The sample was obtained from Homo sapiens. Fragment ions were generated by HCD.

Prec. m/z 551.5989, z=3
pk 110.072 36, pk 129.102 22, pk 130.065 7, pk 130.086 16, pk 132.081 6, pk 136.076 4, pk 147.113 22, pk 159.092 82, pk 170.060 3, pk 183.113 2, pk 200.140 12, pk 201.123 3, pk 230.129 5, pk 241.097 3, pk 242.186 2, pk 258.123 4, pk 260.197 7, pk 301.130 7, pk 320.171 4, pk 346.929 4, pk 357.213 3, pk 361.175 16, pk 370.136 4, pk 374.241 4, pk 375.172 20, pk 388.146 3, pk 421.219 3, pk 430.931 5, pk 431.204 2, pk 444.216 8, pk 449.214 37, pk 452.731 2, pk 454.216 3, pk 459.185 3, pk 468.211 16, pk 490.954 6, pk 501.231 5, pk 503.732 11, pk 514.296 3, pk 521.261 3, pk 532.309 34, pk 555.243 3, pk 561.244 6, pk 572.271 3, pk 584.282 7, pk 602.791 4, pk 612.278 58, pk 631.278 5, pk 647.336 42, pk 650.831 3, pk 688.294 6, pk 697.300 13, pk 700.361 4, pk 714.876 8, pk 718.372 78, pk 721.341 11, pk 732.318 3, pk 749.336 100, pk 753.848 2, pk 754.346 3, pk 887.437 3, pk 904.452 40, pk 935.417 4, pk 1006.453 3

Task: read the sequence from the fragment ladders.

Precursor record: m/z 551.5989 | charge 3+ | neutral mass 1651.775 Da.

y ions, from the C-terminus, starting at water plus a proton (19.018):
y1 147.113: +128.095 = K
y2 260.197: +113.084 = L/I
y3 374.241: +114.044 = N
y5 532.309: +158.068 = possibly A + S, or G + T
y6 647.336: +115.027 = D
y7 718.372: +71.036 = A
y8 904.452: +186.080 = W
End of the y ladder to MH+: 748.33 = unidentified residues

We read the b series from the N-terminus, starting from a proton (1.007):
b2 320.171: +319.164 = possibly R + Y
b3 449.214: +129.043 = E
b4 612.278: +163.064 = Y
b5 749.336: +137.058 = H
b6 935.417: +186.081 = W
b7 1006.453: +71.036 = A

These singly charged ions give only part of the sequence: <319.164>EYHWAD<158.068>NLK. I and L are not distinguished.

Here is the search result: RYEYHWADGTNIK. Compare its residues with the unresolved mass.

RY accounts for the 319.164 gap (calc. 319.164).
GT accounts for the 158.068 gap (calc. 158.069).
Peptide mass: 1651.774 Da (calculated).

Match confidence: 0.99
Peak annotations:
110.072  imm H
129.102  y1-H2O
130.086  y1-NH3
136.076  imm Y
147.113  y1
159.092  imm W
230.129  internal-WA-CO
242.186  y2-H2O
258.123  internal-WA
260.197  y2
301.130  internal-YH
320.171  b2
357.213  y3-NH3
374.241  y3
375.172  b5(2+)
388.146  internal-DGTN
421.219  a3
431.204  b3-H2O
444.216  y8-NH3(2+)
449.214  b3
452.731  y8(2+)
468.211  b6(2+)
503.732  b7(2+)
514.296  y5-H2O
521.261  y9(2+)
532.309  y5
561.244  b8(2+)
584.282  a4
602.791  y10(2+)
612.278  b4
631.278  b10-H2O(2+)
647.336  y6
688.294  b11-H2O(2+)
697.300  b11(2+)
700.361  y7-H2O
718.372  y7
721.341  a5
749.336  b5
753.848  b12(2+)
754.346  b12(2+) M+1
904.452  y8
935.417  b6
1006.453  b7